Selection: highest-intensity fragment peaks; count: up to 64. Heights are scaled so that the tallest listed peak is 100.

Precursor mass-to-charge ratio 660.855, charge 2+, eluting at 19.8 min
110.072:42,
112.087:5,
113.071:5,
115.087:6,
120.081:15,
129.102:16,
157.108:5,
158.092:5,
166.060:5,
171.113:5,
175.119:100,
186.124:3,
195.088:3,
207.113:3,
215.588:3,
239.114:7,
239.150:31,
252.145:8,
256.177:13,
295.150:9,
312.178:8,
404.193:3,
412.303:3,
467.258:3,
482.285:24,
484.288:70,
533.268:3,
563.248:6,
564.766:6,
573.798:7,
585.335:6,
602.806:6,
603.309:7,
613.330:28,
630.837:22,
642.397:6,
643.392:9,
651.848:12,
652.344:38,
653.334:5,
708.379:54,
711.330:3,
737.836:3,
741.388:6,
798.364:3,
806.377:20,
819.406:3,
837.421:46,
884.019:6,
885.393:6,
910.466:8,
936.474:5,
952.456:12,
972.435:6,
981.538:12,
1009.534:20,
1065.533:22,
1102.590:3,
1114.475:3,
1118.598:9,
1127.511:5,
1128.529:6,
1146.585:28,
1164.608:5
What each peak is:
y1	175.119
y2	312.178
y4	482.285
y6	708.379
y7	837.421
y8	952.456
y9	1065.533
y9^2+	533.268
b2	256.177
b4	484.288
b5	613.330
b8	910.466
b9	1009.534
b10	1146.585
b10^2+	573.798
y1-H2O	157.108
y1-NH3	158.092
y2-NH3	295.150
y7-H2O	819.406
y10-NH3^2+	602.806
b2-NH3	239.150
b4-NH3	467.258
a5	585.335
a9	981.538
a10	1118.598
precursor-H2O^2+	651.848
precursor-NH3^2+	652.344
AV internal	171.113
immonium H	110.072
immonium R-NH3	112.087
y10-NH3^2+ 13C	603.309
Best match: VRLDEPEAVHR - 99%
Molecular formula: C56H93N19O18
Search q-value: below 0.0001
Taxon: Frankia alni
Measured neutral mass: 1319.695 Da
Residues whose order the peaks leave open: V1-R2, P6-E7

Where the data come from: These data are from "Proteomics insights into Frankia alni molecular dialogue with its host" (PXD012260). The sample is from Frankia alni ACN14a. Recorded for this sample: strain: ACN14a. Protein digestion was performed with trypsin. Measurements were performed with Q Exactive as the instrument.